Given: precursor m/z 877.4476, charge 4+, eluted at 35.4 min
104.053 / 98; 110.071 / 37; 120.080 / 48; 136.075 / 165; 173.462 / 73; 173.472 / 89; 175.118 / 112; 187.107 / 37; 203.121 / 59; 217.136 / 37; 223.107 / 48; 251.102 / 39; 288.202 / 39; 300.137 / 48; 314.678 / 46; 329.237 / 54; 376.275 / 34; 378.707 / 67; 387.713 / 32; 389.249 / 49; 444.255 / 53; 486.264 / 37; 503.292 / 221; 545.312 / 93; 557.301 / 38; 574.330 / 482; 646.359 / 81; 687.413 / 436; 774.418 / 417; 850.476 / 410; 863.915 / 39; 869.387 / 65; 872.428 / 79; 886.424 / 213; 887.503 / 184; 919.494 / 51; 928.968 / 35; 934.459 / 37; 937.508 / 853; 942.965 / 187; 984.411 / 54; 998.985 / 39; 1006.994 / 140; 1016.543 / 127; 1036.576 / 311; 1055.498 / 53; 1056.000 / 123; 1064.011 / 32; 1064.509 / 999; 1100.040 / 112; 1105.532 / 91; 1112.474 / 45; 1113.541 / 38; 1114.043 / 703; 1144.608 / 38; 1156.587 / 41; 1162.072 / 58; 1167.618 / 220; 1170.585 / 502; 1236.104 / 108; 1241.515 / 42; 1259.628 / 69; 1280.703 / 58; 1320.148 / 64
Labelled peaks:
imm(M)	104.05
imm(H)	110.07
imm(F)	120.08
imm(Y)	136.08
y1	175.12
int. VS	187.11
int. SY-CO	223.11
int. SY	251.10
y2	288.20
b1	329.24
y3	389.25
y4-NH3	486.26
y4	503.29
b3	545.31
y5-NH3	557.30
y5	574.33
b4	646.36
y6	687.41
b5	774.42
y7	850.48
b13(2+)	886.42
b6	887.50
y8-H2O	919.49
b14-NH3(2+)	934.46
y8	937.51
b14(2+)	942.97
b15(2+)	1006.99
b7	1016.54
y9	1036.58
b16-H2O(2+)	1055.50
b16-NH3(2+)	1056.00
b16(2+)	1064.51
b17-NH3(2+)	1105.53
b17(2+)	1114.04
b8	1144.61
b18-NH3(2+)	1162.07
y10	1167.62
b18(2+)	1170.59
b19(2+)	1236.10
b9	1259.63
y11	1280.70
b21-H2O(2+)	1320.15
Best candidate: [+229.1629]-VSETQIEQDFNNHIQDVLMVSYLANTIR
Confidence: near certain
Molecular formula: C150[13C]4H245N40[15N]O50S; Theoretical neutral mass: 3505.7714 Da; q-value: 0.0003; From protein: Eukaryotic translation initiation factor 3 subunit F (CTHT_0051990, G0SDJ3); Position in protein: 268-295; Taxon: Chaetomium thermophilum; Measured neutral mass: 3505.761 Da

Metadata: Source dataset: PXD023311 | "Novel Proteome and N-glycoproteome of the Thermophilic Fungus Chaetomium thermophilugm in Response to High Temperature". Species sampled: Thermochaetoides thermophila. Conditions of this sample: strain: CGMCC 3.17990; material: mycelium; medium: CCM medium; time: 3 days growth; temperature: 30, 50 and 55 °C mixed in one TMT set; fraction: 8. Digestion: trypsin. The mass spectrometer used was Q Exactive Plus, with HCD as the fragmentation method.